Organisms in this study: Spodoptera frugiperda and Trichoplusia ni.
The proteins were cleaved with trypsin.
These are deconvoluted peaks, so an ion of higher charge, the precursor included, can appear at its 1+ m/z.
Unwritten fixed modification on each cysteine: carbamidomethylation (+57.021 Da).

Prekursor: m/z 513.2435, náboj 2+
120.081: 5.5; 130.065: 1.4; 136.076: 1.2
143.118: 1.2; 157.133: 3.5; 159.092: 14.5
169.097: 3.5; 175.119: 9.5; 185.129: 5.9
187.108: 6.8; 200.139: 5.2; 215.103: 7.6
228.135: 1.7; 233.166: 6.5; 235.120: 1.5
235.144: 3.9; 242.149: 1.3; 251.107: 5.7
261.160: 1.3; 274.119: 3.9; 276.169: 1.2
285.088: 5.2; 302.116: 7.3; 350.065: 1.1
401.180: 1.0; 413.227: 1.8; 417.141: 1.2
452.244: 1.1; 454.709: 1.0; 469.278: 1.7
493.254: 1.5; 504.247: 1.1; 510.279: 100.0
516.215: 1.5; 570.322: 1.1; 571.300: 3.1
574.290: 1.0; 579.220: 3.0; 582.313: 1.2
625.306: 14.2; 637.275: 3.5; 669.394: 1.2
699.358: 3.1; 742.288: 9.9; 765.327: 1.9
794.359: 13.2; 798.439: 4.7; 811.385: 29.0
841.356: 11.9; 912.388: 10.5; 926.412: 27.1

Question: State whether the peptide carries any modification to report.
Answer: Nope.

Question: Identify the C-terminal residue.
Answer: Arginine, written R.

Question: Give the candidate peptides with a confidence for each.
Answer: {"VDWDPHTR": "99%"}

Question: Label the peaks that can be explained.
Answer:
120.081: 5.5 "?"; 130.065: 1.4 "?"; 136.076: 1.2 "?"
143.118: 1.2 "?"; 157.133: 3.5 "?"; 159.092: 14.5 "immonium W"
169.097: 3.5 "?"; 175.119: 9.5 "y1"; 185.129: 5.9 "?"
187.108: 6.8 "a2"; 200.139: 5.2 "?"; 215.103: 7.6 "b2"
228.135: 1.7 "?"; 233.166: 6.5 "?"; 235.120: 1.5 "int(PH)"
235.144: 3.9 "?"; 242.149: 1.3 "?"; 251.107: 5.7 "?"
261.160: 1.3 "?"; 274.119: 3.9 "int(DW-CO)"; 276.169: 1.2 "y2"
285.088: 5.2 "?"; 302.116: 7.3 "int(DW)"; 350.065: 1.1 "?"
401.180: 1.0 "b3"; 413.227: 1.8 "y3"; 417.141: 1.2 "int(DWD)"
452.244: 1.1 "?"; 454.709: 1.0 "y7-H2O++"; 469.278: 1.7 "?"
493.254: 1.5 "y4-NH3"; 504.247: 1.1 "?"; 510.279: 100.0 "y4"
516.215: 1.5 "?"; 570.322: 1.1 "?"; 571.300: 3.1 "?"
574.290: 1.0 "?"; 579.220: 3.0 "?"; 582.313: 1.2 "?"
625.306: 14.2 "y5"; 637.275: 3.5 "?"; 669.394: 1.2 "?"
699.358: 3.1 "?"; 742.288: 9.9 "?"; 765.327: 1.9 "?"
794.359: 13.2 "y6-NH3"; 798.439: 4.7 "?"; 811.385: 29.0 "y6"
841.356: 11.9 "?"; 912.388: 10.5 "?"; 926.412: 27.1 "y7"

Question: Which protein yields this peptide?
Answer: Protein arginine N-methyltransferase (LOC113498157, A0A7E5VZY1, Trichoplusia ni), residues 660 to 667.

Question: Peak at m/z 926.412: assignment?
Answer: m/z 926.412 corresponds to y7, i.e. the last 7 residues (DWDPHTR), charge 1+.

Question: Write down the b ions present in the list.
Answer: b2 and b3.

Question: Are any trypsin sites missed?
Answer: No, none.